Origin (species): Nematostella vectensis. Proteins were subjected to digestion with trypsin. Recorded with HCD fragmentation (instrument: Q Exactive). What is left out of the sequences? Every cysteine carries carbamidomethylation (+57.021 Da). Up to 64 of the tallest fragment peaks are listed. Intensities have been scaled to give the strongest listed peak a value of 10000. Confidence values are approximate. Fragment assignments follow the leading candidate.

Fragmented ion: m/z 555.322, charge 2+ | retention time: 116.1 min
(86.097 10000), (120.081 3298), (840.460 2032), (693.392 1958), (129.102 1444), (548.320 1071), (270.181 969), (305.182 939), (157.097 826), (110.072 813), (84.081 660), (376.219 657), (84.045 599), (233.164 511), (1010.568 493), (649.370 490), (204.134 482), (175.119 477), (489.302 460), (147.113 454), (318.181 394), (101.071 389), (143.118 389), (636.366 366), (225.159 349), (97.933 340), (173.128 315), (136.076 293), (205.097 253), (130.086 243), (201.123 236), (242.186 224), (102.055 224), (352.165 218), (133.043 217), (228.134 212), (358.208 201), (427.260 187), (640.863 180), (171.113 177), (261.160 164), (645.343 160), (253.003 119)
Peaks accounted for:
147.113: y1
204.134: y2
305.182: y3
376.219: y4
489.302: y5
636.366: y6
693.392: y7
840.460: y8
1010.568: y10
157.097: b2
270.181: b3
130.086: y1-NH3
358.208: y4-H2O
129.102: a2
242.186: a3
143.118: int GI-CO
171.113: int GI
205.097: int FG
233.164: int IF-CO
261.160: int IF
318.181: int GIF
352.165: int FGF
84.081: K-NH3 immonium
86.097: L/I immonium
120.081: F immonium
Peptide: VGIFGFLATGK
Assignment confidence: 99%
Elemental formula: C54H84N12O13 | Cleavages seen: 10 of 10 | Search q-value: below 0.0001 | Stretches of unproven order: none